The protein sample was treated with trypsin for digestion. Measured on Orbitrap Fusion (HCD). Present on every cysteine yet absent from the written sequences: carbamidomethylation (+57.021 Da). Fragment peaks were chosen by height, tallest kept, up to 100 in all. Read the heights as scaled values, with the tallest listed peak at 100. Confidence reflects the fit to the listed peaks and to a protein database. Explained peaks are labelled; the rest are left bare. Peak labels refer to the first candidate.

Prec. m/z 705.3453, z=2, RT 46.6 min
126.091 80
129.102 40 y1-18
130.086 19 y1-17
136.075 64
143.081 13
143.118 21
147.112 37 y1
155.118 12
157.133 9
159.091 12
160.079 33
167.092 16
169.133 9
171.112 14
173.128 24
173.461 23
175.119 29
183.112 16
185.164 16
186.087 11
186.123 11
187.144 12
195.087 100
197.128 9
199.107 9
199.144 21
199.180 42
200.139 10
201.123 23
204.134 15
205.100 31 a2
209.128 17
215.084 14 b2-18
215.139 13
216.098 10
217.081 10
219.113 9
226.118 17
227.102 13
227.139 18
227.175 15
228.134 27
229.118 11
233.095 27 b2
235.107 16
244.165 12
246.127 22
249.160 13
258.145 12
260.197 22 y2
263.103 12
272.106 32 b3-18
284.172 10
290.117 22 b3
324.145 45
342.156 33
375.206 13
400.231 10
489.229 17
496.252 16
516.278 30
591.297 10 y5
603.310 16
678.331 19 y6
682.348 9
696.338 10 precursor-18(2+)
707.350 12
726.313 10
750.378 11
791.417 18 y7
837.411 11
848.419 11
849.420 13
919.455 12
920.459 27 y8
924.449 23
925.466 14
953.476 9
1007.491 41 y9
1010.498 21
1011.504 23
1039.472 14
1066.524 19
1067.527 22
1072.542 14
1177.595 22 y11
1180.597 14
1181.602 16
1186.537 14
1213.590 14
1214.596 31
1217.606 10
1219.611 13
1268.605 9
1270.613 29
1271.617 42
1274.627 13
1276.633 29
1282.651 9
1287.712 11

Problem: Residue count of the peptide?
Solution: Residue count: 13.

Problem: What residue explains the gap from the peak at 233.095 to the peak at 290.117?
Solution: Difference 57.022, in line with glycine (G) (residue mass 57.021).

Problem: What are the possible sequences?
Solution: MTGLSELSTDDLK
Confidence: confident

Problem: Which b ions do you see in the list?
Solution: b2 and b3.

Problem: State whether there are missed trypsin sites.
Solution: Zero.

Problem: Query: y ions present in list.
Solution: y1, y2, y5, y6, y7, y8, y9 and y11.

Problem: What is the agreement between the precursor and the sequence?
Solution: Using the theoretical m/z of 705.3451, one obtains an error of +0.3 ppm.